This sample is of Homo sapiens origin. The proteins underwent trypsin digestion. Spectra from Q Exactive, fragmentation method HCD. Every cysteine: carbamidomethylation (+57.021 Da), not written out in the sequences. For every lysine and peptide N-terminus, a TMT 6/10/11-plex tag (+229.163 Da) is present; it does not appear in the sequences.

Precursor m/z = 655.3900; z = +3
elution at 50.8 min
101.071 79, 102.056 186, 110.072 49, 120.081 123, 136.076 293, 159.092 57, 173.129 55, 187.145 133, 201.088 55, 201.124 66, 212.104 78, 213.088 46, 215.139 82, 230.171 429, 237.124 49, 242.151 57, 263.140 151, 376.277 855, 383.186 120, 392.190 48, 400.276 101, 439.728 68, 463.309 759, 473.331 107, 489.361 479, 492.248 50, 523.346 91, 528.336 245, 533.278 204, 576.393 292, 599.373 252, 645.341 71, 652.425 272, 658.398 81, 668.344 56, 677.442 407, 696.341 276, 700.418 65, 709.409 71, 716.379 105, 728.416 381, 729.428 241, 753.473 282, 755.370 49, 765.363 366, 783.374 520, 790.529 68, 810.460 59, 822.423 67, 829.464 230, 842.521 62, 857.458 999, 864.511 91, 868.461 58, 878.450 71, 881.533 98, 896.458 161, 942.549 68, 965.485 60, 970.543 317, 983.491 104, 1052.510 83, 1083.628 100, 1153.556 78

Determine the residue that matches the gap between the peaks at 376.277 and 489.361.
The gap equals 113.084 and corresponds to leucine or isoleucine (L/I), which has a residue mass of 113.084.

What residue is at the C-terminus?
Lysine, symbol K.

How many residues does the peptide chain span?
13 residues long.

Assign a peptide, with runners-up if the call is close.
- GIQAEEILQTYLK, probability 99%

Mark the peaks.
101.071 (immonium Q) | 102.056 (immonium E) | 136.076 (immonium Y) | 201.088 (internal-AE) | 230.171 (whole tag) | 242.151 (internal-IQ) | 376.277 (y1) | 400.276 (b2) | 489.361 (y2) | 528.336 (b3) | 599.373 (b4) | 652.425 (y3) | 700.418 (a5) | 728.416 (b5) | 753.473 (y4) | 829.464 (a6) | 857.458 (b6) | 864.511 (y5-NH3) | 881.533 (y5) | 942.549 (a7) | 970.543 (b7) | 1083.628 (b8)
Likely co-fragmented peptide: DSTYSLSSTLTLSK (3+), giving 463.309 (y2) | 533.278 (b3) | 576.393 (y3) | 677.442 (y4) | 696.341 (b4) | 783.374 (b5) | 790.529 (y5) | 896.458 (b6) | 983.491 (b7)